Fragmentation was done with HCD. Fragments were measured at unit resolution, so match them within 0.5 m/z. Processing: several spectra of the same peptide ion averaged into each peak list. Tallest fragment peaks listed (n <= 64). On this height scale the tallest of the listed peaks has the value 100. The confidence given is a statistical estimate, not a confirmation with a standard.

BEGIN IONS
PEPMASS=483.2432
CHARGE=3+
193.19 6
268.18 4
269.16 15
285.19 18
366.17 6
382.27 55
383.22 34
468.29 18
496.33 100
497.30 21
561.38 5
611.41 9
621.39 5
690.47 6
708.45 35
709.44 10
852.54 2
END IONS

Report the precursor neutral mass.
1446.708 Da, calculated as (m/z − 1.00728) × 3.

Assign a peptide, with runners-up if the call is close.
HMNLPFPTKPHE (99%)

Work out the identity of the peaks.
y2	285.19
y3	382.27
y5	611.41
y6	708.45
b2	269.16
b4	496.33
y2-NH3	268.18
y6-H2O	690.47
b3-NH3	366.17
b4 M+1	497.30
y6 M+1	709.44

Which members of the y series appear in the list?
y2, y3, y5 and y6.

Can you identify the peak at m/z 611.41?
The identity of the m/z 611.41 peak is y5: the last 5 residues (TKPHE), charge 1+.

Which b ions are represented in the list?
b2 and b4.